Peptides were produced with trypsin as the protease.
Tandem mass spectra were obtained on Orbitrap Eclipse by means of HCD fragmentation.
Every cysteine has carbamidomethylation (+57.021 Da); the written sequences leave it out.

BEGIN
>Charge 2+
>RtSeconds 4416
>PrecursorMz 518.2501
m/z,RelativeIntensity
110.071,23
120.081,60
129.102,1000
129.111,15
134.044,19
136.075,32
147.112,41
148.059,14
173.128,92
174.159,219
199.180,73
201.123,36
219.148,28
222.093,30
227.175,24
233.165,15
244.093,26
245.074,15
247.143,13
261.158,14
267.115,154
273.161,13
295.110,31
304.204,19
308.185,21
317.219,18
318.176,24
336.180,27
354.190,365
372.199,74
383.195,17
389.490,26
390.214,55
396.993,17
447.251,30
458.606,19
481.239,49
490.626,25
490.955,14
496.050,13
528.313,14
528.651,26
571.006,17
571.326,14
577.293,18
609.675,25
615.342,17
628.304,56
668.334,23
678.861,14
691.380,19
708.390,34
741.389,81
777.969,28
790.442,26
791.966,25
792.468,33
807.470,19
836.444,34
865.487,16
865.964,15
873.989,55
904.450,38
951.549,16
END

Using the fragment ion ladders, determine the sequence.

The neutral mass is 1034.486 Da for the 2+ precursor at m/z 518.2501.

For the y series, read from the C-terminus and start from water plus a proton (19.018):
y1 147.112: +128.094 = K
y2 261.158: +114.046 = N
y3 318.176: +57.018 = G
y4 481.239: +163.063 = Y
y5 628.304: +147.065 = F
y6 741.389: +113.085 = L/I
y7 904.450: +163.061 = Y
Remainder from the last y ion to MH+: 131.04 = M

MYLFYGNK is the matched peptide, and its calculated mass is 1034.490 Da. Telling L from I takes more than these masses.

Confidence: probable
Fragment matches: 120.081: imm. F, 129.102: y1-H2O, 136.075: imm. Y, 147.112: y1, 261.158: y2, 267.115: a2, 295.110: b2, 318.176: y3, 481.239: y4, 628.304: y5, 741.389: y6, 904.450: y7